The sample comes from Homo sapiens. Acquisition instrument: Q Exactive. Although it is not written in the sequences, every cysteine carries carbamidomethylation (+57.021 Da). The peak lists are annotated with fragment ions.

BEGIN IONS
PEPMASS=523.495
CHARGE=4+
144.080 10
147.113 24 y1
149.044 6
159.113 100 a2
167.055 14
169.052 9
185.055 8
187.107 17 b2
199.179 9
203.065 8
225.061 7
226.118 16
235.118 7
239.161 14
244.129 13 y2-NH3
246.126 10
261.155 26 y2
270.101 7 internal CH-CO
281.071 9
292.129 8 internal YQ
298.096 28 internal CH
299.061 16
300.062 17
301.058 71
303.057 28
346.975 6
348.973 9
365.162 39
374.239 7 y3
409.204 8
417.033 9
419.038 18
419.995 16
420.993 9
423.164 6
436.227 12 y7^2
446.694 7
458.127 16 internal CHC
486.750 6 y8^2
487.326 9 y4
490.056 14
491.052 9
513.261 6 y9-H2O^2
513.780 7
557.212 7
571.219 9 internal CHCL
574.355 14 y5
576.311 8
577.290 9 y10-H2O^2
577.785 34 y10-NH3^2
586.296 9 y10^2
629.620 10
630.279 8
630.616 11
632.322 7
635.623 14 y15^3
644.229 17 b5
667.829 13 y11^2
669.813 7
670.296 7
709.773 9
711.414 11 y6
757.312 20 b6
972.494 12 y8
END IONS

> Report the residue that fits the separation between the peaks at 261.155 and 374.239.
For a gap of 113.084, the match is leucine or isoleucine (L/I), with residue mass 113.084.

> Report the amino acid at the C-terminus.
Lysine, i.e. K.

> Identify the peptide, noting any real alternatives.
SVCHCLYQATCHSLLNK
Confidence in the match: 0.99
Not ruled out: none in contention